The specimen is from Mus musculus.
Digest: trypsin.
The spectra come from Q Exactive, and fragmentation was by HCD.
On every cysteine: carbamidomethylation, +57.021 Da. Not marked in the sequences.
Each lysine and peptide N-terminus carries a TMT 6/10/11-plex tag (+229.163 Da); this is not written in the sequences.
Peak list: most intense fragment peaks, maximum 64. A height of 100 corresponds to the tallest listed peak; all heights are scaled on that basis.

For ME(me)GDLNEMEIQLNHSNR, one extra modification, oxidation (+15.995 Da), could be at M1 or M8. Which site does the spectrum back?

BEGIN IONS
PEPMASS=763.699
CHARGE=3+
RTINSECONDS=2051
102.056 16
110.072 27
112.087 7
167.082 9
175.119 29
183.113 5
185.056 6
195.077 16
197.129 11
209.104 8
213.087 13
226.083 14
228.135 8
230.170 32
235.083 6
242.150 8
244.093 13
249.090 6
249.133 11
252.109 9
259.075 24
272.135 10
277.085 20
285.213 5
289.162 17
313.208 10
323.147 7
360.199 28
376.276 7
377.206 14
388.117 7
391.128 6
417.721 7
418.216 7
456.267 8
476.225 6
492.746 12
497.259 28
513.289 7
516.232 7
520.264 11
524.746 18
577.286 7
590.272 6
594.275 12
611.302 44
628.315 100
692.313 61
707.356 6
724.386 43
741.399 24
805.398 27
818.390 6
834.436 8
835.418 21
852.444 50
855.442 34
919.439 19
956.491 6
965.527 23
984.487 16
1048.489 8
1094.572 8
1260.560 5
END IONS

M1 fits b4 at 692.313, b5 at 805.398 and b6 at 919.439; the alternative, M8, fails to. M1 is the site: M(ox)E(me)GDLNEMEIQLNHSNR.

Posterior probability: 90%
Identified fragments: 102.056 is immonium E | 110.072 is immonium H | 112.087 is immonium R-NH3 | 175.119 is y1 | 230.170 is cleaved tag | 272.135 is y2-NH3 | 289.162 is y2 | 377.206 is b1 | 456.267 is b2-CH4SO | 513.289 is b3-CH4SO | 520.264 is b2 | 577.286 is b3 | 628.315 is b4-CH4SO | 692.313 is b4 | 741.399 is b5-CH4SO | 805.398 is b5 | 855.442 is b6-CH4SO | 919.439 is b6 | 984.487 is b7-CH4SO | 1048.489 is b7